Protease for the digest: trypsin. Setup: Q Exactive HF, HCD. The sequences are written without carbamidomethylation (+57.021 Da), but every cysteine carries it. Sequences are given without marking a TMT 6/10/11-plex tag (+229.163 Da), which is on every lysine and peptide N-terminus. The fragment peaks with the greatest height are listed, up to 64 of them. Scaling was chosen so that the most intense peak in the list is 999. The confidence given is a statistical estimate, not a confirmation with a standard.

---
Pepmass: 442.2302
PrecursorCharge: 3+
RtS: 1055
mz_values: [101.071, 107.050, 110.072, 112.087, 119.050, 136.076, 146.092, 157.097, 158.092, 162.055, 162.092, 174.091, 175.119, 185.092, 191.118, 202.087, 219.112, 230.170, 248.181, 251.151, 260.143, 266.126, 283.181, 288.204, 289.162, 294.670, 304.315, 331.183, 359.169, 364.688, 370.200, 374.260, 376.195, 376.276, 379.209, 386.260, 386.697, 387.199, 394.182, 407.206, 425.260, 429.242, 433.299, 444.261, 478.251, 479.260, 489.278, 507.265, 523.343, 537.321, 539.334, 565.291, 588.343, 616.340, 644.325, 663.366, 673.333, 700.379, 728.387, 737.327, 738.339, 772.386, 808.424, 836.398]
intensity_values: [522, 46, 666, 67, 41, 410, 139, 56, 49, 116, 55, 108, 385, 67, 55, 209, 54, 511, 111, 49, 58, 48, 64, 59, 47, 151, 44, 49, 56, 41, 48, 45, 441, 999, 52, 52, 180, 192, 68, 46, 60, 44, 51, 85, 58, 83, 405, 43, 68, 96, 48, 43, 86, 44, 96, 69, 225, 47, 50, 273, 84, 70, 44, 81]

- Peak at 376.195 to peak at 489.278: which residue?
  The interval measures 113.083 and matches leucine or isoleucine (L/I), residue mass 113.084.

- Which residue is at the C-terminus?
  Arginine [R].

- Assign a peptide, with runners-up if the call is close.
  M(+15.99)TSGDVLSNR
Confidence: very strong

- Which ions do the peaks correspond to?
  R-NH3 immonium 112.087; y1-NH3 158.092; y1 175.119; tag ion 230.170; y2 289.162; y3-NH3 359.169; y3 376.195; b2 478.251; y4 489.278; b3 565.291; y5 588.343; b5-CH4SO 673.333; b5 737.327; b6 836.398